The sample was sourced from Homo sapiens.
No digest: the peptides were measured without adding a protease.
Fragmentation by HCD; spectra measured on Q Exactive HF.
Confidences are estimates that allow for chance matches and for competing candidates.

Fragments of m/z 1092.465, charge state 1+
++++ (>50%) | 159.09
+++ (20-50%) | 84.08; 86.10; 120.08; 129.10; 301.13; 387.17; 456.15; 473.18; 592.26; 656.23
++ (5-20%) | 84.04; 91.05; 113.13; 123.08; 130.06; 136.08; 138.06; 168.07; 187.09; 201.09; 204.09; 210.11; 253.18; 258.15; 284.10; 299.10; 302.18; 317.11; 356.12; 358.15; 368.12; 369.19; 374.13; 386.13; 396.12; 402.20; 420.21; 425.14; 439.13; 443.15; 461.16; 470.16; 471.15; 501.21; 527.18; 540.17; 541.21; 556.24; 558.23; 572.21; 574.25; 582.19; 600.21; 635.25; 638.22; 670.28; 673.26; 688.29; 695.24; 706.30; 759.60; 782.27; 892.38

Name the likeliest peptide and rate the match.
{"AEWNGDGSGSL": 0.99}

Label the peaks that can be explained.
mz,ion
84.04,immonium E-H2O
86.10,immonium L/I
159.09,immonium W
201.09,b(2)
258.15,y(3)-H2O
317.11,int. GDGS
358.15,int. WNG
387.17,b(3)
402.20,y(5)-H2O
420.21,y(5)
473.18,int. WNGD
501.21,b(4)
541.21,b(5)-NH3
558.23,b(5)
574.25,y(7)-H2O
592.26,y(7)
656.23,b(6)-NH3
673.26,b(6)
688.29,y(8)-H2O
706.30,y(8)
892.38,y(9)

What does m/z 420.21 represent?
m/z 420.21 = y(5); the last 5 residues (GSGSL), charge 1+.

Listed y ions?
y5, y7, y8 and y9.